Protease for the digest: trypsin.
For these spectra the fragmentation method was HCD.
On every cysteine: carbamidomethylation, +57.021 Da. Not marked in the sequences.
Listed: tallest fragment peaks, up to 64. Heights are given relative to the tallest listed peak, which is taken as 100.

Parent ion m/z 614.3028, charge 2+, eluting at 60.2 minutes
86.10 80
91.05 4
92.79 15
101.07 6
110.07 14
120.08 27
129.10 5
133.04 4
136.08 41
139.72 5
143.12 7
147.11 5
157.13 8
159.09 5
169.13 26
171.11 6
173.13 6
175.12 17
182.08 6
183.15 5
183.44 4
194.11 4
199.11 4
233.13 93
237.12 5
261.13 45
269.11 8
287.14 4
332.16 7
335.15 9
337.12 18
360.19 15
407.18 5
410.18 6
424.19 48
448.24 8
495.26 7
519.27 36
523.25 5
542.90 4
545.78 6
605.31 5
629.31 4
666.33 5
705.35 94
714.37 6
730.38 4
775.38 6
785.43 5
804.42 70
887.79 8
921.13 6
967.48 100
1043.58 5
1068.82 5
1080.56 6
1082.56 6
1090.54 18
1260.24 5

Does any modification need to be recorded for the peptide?
Reportable modification: yes; oxidation on M1.

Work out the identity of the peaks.
175.12 y1 +R
335.15 y2 +C
448.24 y3 +L
519.27 y4 +A
705.35 y5 +W
804.42 y6 +V
967.48 y7 +Y
1080.56 y8 +L
261.13 b2 +M(+15.99)L
424.19 b3 +Y
523.25 b4 +V
360.19 b3-CH4SO
233.13 a2
495.26 a4
86.10 immonium L/I
133.04 immonium C(cam)
136.08 immonium Y
159.09 immonium W

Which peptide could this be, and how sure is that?
M(+15.99)LYVWALCR
Reliability: 99%

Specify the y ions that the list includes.
y1, y2, y3, y4, y5, y6, y7 and y8.

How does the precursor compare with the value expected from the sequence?
Computed m/z 614.3043, giving -2.4 ppm error.

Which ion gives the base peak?
The peak at m/z 967.48 is the ion y7, which here means the last 7 residues (YVWALCR), charge 1+.